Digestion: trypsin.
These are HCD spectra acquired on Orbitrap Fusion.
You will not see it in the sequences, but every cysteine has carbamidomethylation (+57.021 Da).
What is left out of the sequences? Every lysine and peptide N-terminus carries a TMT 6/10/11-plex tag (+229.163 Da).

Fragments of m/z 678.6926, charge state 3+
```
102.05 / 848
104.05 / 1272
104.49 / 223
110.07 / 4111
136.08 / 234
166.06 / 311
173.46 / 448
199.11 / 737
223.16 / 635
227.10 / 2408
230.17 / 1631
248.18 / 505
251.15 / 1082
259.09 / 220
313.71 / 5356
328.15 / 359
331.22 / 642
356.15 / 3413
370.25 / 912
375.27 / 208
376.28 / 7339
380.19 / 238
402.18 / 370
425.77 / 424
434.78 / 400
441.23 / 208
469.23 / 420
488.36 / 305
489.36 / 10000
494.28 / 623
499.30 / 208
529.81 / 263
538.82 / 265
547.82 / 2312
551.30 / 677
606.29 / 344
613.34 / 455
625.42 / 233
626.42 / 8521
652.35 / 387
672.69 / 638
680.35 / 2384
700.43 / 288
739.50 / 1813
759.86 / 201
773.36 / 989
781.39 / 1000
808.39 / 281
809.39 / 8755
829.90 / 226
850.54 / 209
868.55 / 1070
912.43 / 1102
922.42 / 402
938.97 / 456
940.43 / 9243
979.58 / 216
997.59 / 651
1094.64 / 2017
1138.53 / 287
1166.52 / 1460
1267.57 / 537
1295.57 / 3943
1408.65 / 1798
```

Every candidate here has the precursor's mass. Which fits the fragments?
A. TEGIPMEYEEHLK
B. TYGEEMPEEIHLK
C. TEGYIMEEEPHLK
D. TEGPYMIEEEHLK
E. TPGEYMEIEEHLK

B (TYGEEMPEEIHLK). Matched fragment ions of the b and y series: 8 for A, 24 for B, 9 for C, 8 for D and 10 for E.

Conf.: 99%
Peak assignments: 376.28 y1 | 489.36 y2 | 626.42 y3 | 313.71 y3++ | 739.50 y4 | 370.25 y4++ | 868.55 y5 | 434.78 y5++ | 997.59 y6 | 499.30 y6++ | 1094.64 y7 | 547.82 y7++ | 613.34 y8++ | 331.22 b1 | 494.28 b2 | 551.30 b3 | 680.35 b4 | 809.39 b5 | 940.43 b6 | 1166.52 b8 | 1295.57 b9 | 1408.65 b10 | 773.36 b11++ | 829.90 b12++ | 850.54 y5-H2O | 425.77 y5-H2O++ | 979.58 y6-H2O | 538.82 y7-H2O++ | 922.42 b6-H2O | 652.35 a4 | 781.39 a5 | 912.43 a6 | 1138.53 a8 | 1267.57 a9 | 672.69 precursor-H2O+++ | 199.11 internal PE-CO | 223.16 internal IH-CO | 227.10 internal PE | 251.15 internal IH | 259.09 internal EE | 356.15 internal PEE | 380.19 internal EIH | 469.23 internal PEEI | 606.29 internal PEEIH | 102.05 E immonium | 104.05 M immonium | 110.07 H immonium | 136.08 Y immonium | 230.17 cleaved tag